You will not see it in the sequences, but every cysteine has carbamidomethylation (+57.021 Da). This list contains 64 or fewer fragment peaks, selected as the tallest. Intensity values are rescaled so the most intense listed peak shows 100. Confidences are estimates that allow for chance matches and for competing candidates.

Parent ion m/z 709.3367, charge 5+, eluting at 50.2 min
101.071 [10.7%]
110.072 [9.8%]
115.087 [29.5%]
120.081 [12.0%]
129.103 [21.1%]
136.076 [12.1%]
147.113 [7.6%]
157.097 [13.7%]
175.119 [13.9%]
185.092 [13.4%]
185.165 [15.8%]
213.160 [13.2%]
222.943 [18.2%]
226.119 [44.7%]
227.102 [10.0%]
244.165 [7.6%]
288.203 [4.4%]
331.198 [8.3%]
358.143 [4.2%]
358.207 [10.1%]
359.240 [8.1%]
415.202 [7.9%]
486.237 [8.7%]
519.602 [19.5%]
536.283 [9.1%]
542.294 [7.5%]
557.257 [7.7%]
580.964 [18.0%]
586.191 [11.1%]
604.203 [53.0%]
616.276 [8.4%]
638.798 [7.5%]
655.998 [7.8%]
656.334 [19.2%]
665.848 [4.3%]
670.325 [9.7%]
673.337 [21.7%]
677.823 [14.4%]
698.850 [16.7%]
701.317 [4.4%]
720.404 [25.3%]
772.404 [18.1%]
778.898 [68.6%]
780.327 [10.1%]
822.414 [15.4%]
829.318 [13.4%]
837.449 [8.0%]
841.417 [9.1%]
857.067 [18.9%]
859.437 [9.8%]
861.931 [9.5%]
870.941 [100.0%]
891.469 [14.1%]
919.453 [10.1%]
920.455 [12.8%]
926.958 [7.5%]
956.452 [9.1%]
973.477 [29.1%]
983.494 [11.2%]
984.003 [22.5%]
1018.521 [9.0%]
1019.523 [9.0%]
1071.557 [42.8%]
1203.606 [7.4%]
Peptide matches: {"KTQPSMVSNPGSCSDPQPSPEMKPHSYLDAIR at M+1": 0.90}
Chemical formula: C149H237N43O51S3 | Calculated monoisotopic mass: 3540.6436 Da | From protein: E3 ubiquitin-protein ligase makorin-2 (MKRN2, Q9H000) | Taxon: Homo sapiens | Stretches of unproven order: K1-Q3, P4-S5, P10-D15, P16-Q17, P20-E21, M22-K23, P24-H25, S26-D29
Interpreted peaks:
* 101.071 = Imm-Q
* 110.072 = Imm-H
* 136.076 = Imm-Y
* 157.097 = int PS-CO
* 175.119 = y1
* 185.092 = int PS
* 226.119 = int QP
* 227.102 = int PE
* 288.203 = y2
* 358.143 = int PEM
* 358.207 = b3
* 359.240 = y3
* 415.202 = int PSMV
* 486.237 = int PEMK
* 519.602 = y13+++
* 536.283 = y9++
* 542.294 = b5
* 580.964 = y15+++
* 604.203 = int PGSCSD
* 616.276 = int PSMVSN
* 655.998 = y17+++
* 656.334 = y17+++ isotope
* 665.848 = y11++
* 670.325 = int PSPEMK
* 673.337 = b6
* 772.404 = b7
* 778.898 = y13++
* 780.327 = b15-NH3++
* 822.414 = y14++
* 837.449 = y7
* 841.417 = b8-H2O
* 857.067 = y23+++
* 859.437 = b8
* 861.931 = y15-H2O++
* 870.941 = y15++
* 956.452 = b9-NH3
* 973.477 = b9
* 983.494 = y17++
* 984.003 = y17++ isotope
* 1071.557 = y9
Probable co-eluting peptide: VLGQVSCELVSPK (2+), giving y1 147.113, b2 213.160, y2 244.165, y3 331.198, y8 919.453, y9 1018.521, y11 1203.606

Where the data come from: This sample is of Homo sapiens origin. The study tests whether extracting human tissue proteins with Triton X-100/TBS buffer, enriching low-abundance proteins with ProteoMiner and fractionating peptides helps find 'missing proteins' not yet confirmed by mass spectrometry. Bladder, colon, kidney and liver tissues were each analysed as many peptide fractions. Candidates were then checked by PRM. Digest: trypsin. Peptide fragmentation: HCD.